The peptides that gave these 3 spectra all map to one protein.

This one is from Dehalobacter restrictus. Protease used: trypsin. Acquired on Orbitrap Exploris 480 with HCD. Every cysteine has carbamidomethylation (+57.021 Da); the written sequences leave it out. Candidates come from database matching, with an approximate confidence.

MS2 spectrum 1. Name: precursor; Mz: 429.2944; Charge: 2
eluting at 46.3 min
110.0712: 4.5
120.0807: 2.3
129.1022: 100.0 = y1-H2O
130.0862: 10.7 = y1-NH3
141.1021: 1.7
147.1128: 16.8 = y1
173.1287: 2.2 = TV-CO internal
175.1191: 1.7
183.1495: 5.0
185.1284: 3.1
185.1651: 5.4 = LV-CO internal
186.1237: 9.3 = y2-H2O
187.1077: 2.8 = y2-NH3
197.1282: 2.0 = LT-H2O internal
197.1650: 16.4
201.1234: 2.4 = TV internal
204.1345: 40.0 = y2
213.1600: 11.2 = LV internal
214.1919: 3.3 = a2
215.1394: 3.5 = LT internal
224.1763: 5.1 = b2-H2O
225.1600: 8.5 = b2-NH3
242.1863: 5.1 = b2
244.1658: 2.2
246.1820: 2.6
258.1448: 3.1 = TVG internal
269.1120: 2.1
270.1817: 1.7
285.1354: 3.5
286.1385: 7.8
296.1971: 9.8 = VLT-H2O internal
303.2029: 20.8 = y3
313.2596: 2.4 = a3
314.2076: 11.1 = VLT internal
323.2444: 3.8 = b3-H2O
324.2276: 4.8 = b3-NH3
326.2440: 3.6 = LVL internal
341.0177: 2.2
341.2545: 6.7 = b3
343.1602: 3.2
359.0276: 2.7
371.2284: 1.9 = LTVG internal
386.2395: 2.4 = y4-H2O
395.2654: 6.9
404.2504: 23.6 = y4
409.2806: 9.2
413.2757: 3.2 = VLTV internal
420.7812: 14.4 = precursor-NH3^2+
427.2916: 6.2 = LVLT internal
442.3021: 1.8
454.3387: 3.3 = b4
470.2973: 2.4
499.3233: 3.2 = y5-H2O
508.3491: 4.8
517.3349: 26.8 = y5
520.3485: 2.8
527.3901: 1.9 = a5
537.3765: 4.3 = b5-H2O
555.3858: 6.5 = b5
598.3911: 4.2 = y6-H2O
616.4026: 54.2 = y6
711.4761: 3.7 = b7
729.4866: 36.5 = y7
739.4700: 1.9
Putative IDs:
#1 KLVLTVGK (secure, 99%)

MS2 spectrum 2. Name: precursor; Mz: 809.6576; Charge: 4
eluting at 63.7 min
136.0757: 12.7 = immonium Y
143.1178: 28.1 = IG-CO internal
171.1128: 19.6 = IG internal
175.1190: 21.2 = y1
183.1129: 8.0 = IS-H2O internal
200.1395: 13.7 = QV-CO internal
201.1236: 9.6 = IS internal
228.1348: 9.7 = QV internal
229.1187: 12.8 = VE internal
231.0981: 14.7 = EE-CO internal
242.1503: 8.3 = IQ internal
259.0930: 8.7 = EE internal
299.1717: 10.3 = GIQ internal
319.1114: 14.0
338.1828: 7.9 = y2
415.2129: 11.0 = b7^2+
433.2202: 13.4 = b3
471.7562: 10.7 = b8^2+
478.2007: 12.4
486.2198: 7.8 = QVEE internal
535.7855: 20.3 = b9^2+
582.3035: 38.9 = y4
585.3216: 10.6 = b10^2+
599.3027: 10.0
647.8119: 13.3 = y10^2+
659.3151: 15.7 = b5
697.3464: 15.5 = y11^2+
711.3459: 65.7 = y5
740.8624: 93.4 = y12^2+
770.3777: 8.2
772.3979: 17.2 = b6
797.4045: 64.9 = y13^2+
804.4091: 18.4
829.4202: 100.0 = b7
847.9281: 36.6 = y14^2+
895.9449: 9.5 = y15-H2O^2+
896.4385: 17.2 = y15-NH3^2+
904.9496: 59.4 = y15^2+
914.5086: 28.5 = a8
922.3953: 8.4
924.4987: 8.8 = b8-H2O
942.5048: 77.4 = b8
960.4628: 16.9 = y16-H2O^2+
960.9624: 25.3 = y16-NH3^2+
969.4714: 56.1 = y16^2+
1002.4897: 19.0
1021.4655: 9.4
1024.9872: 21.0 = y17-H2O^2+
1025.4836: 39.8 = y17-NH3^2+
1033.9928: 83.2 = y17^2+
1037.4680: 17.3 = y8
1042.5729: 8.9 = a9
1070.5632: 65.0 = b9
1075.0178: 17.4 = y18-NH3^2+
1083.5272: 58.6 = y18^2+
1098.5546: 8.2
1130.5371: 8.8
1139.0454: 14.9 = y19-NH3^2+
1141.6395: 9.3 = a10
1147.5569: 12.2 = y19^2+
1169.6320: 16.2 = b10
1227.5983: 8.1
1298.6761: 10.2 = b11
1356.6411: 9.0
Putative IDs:
#1 EFRPEIGIQVEENTISVTRPNDEPFYR (secure, 99%)

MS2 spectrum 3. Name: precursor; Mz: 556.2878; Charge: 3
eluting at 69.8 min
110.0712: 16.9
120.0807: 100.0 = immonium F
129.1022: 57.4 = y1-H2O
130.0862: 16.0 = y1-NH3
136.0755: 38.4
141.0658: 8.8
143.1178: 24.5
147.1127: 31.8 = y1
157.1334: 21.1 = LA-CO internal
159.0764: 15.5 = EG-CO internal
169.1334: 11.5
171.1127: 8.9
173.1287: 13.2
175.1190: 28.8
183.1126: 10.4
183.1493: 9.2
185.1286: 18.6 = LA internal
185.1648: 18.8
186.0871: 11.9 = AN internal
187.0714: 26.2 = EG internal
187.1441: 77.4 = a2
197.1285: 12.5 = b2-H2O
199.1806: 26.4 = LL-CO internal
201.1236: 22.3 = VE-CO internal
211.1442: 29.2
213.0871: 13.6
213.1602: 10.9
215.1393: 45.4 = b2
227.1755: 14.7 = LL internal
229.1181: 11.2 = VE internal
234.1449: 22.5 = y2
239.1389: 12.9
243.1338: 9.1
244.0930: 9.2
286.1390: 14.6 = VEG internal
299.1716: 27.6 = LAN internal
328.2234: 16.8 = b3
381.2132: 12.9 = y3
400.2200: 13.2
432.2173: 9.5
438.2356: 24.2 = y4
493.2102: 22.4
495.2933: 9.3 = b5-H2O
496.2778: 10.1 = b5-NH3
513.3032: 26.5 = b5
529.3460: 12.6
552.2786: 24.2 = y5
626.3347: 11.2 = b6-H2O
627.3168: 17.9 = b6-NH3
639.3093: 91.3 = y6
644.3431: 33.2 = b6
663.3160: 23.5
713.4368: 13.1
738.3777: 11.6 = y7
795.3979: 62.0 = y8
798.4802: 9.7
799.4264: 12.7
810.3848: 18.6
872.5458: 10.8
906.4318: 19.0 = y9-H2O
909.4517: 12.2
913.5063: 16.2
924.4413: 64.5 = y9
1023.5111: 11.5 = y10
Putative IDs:
#1 TLLANMVEGVSNGFSK (secure, 99%)

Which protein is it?
Large ribosomal subunit protein uL6 (rplF, A0A857DG94).

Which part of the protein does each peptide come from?
EFRPEIGIQVEENTISVTRPNDEPFYR (36-62), TLLANMVEGVSNGFSK (70-85), KLVLTVGK (102-109).

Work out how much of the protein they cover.
51 of 180 residues, which is 28%.